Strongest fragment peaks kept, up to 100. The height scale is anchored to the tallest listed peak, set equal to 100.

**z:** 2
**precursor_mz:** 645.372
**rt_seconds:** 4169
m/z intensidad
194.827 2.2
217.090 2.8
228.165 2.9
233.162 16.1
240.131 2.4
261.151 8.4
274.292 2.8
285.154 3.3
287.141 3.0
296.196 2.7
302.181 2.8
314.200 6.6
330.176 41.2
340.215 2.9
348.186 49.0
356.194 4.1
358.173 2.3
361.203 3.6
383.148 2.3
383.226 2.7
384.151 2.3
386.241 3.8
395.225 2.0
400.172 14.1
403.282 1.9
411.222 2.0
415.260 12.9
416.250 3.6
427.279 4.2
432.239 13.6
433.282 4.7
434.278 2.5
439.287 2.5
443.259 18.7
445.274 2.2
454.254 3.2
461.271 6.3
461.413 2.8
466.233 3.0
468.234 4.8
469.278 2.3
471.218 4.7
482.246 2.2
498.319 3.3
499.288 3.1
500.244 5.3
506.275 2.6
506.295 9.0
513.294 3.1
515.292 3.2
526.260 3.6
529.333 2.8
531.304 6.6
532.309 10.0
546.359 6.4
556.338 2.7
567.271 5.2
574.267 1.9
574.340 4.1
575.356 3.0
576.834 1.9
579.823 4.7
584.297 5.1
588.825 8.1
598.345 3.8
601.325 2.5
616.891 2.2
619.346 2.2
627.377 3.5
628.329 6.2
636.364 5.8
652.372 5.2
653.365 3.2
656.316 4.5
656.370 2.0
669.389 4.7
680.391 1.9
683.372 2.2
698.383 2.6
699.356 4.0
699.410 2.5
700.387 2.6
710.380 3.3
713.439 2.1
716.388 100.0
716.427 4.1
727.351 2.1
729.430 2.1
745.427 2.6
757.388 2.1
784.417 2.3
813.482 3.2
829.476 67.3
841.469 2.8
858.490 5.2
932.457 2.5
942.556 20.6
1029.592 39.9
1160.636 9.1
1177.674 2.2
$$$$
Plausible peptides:
- LFSLLANVADVK, probability 99%
Mods: none; Formula: C60H100N14O17; Intensity explained: 64%; Neutral mass: 1288.729 Da; Termini: one end was not made by the enzyme; Residues whose order the peaks leave open: A6-N7, D10-K12
Labelled peaks:
| m/z | ion |
|---|---|
| 361.20 | y3 +DVK |
| 432.24 | y4 +A |
| 531.30 | y5 +V |
| 716.39 | y7 +AN |
| 829.48 | y8 +L |
| 942.56 | y9 +L |
| 1029.59 | y10 +S |
| 515.29 | y10^2+ |
| 588.83 | y11^2+ +F |
| 261.15 | b2 +LF |
| 348.19 | b3 +S |
| 461.27 | b4 +L |
| 858.49 | b8 |
| 513.29 | y5-18 |
| 628.33 | y6-17 |
| 698.38 | y7-18 |
| 699.36 | y7-17 |
| 506.30 | y10-18^2+ |
| 579.82 | y11-18^2+ |
| 330.18 | b3-18 |
| 443.26 | b4-18 |
| 556.34 | b5-18 |
| 627.38 | b6-18 |
| 841.47 | b8-17 |
| 233.16 | a2 |
| 636.36 | p-18^2+ |
| 285.15 | ANV internal |

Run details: Digested with trypsin.